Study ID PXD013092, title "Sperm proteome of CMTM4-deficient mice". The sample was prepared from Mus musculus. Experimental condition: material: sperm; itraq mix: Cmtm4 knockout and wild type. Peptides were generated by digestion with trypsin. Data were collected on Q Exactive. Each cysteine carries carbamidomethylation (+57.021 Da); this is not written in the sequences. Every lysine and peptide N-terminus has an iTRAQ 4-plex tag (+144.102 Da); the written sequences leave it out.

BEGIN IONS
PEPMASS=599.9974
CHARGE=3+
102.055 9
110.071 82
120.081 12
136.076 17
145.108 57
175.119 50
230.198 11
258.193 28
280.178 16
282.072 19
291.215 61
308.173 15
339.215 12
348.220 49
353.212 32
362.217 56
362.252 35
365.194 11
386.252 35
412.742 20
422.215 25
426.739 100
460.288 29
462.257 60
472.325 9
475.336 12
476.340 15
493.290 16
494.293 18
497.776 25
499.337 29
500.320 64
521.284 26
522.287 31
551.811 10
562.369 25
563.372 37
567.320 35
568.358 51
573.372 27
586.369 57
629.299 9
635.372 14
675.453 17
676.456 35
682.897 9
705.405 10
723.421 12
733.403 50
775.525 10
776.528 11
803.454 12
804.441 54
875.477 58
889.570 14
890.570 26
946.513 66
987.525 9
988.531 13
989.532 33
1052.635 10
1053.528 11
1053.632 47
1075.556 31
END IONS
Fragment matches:
175.119 → y1 +R
460.288 → y4 +TAL
573.372 → y5 +I
733.403 → y6 +C
804.441 → y7 +A
875.477 → y8 +A
946.513 → y9 +A
1075.556 → y10 +E
258.193 → b1 +L
386.252 → b2 +Q
499.337 → b3 +I
586.369 → b4 +S
723.421 → b5 +H
362.217 → b5++
426.739 → b6++ +E
462.257 → b7++ +A
497.776 → b8++ +A
568.358 → b4-H2O
353.212 → b5-H2O++
230.198 → a1
102.055 → Imm-E
110.071 → Imm-H
145.108 → cleaved tag
Best match: LQISHEAAACITALR
Posterior probability: 0.99
Close rivals: none
Calculated monoisotopic mass: 1796.9689 Da; Share of listed intensity explained: 53%; Protein's organism: Mus musculus; Precursor neutral mass: 1796.970 Da; Order taken from the database: T12-L14